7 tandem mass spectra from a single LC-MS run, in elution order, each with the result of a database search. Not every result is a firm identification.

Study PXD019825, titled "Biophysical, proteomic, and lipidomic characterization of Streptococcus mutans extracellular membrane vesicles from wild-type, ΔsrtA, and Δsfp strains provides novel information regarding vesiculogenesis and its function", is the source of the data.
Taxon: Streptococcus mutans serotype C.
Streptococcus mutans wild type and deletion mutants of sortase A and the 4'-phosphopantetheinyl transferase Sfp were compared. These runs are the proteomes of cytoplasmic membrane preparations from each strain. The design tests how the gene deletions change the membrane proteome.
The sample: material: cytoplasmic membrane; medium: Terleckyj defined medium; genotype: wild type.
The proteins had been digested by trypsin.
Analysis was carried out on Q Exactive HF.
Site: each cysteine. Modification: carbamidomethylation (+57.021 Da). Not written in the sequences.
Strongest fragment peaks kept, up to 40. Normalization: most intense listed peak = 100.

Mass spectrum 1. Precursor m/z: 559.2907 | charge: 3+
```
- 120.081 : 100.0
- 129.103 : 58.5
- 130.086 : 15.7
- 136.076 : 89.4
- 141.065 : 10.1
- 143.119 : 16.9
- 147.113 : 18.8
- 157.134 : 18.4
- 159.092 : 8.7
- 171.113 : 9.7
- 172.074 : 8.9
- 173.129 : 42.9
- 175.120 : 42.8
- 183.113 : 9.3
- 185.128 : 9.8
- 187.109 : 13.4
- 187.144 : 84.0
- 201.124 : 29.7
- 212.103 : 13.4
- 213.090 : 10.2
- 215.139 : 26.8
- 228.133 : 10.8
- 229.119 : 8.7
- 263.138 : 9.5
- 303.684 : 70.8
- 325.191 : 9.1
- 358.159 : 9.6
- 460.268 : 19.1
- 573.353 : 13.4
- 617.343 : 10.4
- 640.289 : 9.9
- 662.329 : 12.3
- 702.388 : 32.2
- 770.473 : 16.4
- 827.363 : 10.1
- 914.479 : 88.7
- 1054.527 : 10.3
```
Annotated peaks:
159.092 immonium W
175.120 y1
187.144 a2
215.139 b2
358.159 DEI internal
460.268 y3
573.353 y4
914.479 y7
Top candidate: TLGTALGM(+15.99)PDEIVWR at M+1 (fairly high)
PTMs: oxidation on M8
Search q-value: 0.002
Source protein: GMP synthase [glutamine-hydrolyzing] (guaA, Q8DU81)
Observed mass: 1674.850 Da (M+1 peak)

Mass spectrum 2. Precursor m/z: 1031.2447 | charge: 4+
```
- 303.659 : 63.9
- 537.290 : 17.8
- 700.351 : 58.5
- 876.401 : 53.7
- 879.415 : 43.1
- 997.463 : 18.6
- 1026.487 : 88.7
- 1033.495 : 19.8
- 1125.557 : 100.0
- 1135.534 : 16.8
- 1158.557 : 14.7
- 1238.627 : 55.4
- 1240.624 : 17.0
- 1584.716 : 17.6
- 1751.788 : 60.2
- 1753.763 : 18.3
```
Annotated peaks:
537.290 y5
700.351 y6
876.401 y15^2
879.415 b8
997.463 y17^2
1026.487 b9
1125.557 b10
1158.557 y10
1238.627 b11
1751.788 y15
Top candidate: IDVLHDDAFVISEEDGSTIALEPAYFDKTNDYPAGHR at M+1 (fairly high)
PTMs: none
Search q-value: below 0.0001
Source protein: phosphoenolpyruvate carboxykinase (ATP) (IGS65_001645, A0AAX1K3W5)
Observed mass: 4120.950 Da (M+1 peak)

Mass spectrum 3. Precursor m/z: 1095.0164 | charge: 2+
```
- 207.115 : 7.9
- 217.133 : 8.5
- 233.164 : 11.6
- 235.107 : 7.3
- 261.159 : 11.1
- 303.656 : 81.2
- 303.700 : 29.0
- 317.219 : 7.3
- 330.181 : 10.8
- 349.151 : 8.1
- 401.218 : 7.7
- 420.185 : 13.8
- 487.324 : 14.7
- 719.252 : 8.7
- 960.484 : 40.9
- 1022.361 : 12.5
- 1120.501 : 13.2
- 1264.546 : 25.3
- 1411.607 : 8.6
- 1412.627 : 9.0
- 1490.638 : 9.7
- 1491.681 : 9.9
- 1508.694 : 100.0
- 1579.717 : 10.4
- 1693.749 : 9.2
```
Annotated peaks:
233.164 a2
235.107 FS internal
261.159 b2
317.219 y3
330.181 b3-H2O
349.151 SFN internal
420.185 SFNA internal
487.324 y5
960.484 y9
1120.501 y10
1264.546 y12
1411.607 y13
1491.681 y14-NH3
1508.694 y14
1579.717 y15
1693.749 y16
Top candidate: LFSFNAPFGSCPTCDGLGIK at M+1 (high)
PTMs: only the fixed ones
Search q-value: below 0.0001
Source protein: UvrABC system protein A (uvrA, P72481)
Observed mass: 2188.018 Da (M+1 peak)

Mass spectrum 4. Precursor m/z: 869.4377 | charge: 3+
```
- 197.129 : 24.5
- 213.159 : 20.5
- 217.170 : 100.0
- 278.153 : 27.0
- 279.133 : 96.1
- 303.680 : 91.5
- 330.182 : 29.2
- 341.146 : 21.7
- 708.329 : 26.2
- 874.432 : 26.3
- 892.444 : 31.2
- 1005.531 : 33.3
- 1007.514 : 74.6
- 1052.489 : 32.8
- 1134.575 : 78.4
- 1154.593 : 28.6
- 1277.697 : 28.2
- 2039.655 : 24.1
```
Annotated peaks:
278.153 y2
341.146 PEN internal
708.329 b7
874.432 b9-H2O
892.444 b9
1005.531 b10
1007.514 y8
1134.575 b11
1154.593 y9
Top candidate: ELAAHADLALEIGM(+15.99)FPENIYIMK at M+1 (fairly high)
PTMs: oxidation on M14
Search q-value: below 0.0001
Source protein: Ribonuclease J (rnj, A0AAX1K353)
Observed mass: 2605.291 Da (M+1 peak)

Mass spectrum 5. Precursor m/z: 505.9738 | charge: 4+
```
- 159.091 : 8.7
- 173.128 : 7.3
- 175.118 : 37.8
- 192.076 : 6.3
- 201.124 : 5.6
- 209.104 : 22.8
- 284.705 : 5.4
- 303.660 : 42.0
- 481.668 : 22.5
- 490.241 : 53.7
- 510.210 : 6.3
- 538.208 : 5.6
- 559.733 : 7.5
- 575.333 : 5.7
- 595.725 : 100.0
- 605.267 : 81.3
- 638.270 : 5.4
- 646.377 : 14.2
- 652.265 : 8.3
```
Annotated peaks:
159.091 immonium W
175.118 y1
209.104 b2
481.668 b8^2
490.241 y3
510.210 b4
538.208 b9^2
595.725 b10^2
605.267 y4
652.265 b11^2
Top candidate: AHWDLGEDLDILDWER + a calcium ion in place of two protons (+37.947 Da) (site open) (fairly high)
Source protein: Serine--tRNA ligase (serS, Q8DSB7)
Observed mass: 2019.866 Da

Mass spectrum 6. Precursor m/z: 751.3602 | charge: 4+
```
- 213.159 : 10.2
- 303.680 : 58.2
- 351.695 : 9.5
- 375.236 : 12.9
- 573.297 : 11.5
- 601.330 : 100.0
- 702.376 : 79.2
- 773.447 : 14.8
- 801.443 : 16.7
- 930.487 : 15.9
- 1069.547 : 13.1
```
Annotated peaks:
351.695 y6^2
375.236 y3
601.330 y5
702.376 y6
801.443 y7
930.487 y8
Top candidate: ILTLEESLEFLNDDEYM(+15.99)EVTPESIR at M+1 (low); or ILTLEESLEFLN(+0.98)DDEYM(+15.99)EVTPESIR (very low)
Either deamidation, or the instrument picked a heavier isotope.
Observed mass: 3001.412 Da (M+1 peak)

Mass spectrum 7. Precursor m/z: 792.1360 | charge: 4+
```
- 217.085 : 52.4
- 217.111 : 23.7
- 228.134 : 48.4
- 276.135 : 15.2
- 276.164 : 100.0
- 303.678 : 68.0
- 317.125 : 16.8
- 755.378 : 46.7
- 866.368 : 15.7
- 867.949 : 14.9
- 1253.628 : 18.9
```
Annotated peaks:
228.134 b2
276.164 y2
755.378 y7
866.368 b8
1253.628 y12
Top candidate: VQADYTGMLGTVM(+15.99)NALVMADALQHAGVDTR at M+1 (very low); or VQADYTGMLGTVMNALVM(+15.99)ADALQHAGVDTR at M+1 (very low)
Localization is not certain.
Observed mass: 3164.515 Da (M+1 peak)